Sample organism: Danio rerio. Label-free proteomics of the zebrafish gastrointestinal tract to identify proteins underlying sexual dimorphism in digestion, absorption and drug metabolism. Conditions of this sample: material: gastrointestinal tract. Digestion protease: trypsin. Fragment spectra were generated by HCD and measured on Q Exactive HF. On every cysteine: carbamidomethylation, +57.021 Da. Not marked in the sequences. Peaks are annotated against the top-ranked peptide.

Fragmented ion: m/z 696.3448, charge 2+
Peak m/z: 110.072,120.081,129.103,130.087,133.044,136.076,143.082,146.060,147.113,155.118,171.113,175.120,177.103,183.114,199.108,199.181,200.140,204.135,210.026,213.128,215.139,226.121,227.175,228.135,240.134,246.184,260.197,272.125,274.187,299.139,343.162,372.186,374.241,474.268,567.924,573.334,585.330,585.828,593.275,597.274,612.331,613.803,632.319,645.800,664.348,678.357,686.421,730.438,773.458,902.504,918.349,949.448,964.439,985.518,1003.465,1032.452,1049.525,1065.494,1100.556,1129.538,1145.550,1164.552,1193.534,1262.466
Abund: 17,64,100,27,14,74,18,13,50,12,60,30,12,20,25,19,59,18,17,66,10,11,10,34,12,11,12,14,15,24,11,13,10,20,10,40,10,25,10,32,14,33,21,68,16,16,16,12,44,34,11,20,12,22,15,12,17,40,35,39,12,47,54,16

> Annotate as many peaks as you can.
- 175.120: y1
- 274.187: y2
- 474.268: y4
- 573.334: y5
- 686.421: y6
- 773.458: y7
- 902.504: y8
- 1049.525: y9
- 1164.552: y10
- 228.135: b2
- 343.162: b3
- 1100.556: y10-CH4SO
- 200.140: a2
- 664.348: precursor-CH4SO++

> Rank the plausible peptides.
NLDM[+15.9949]ESIVAEVR
Confidence: very high, 99%

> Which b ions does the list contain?
b2 and b3.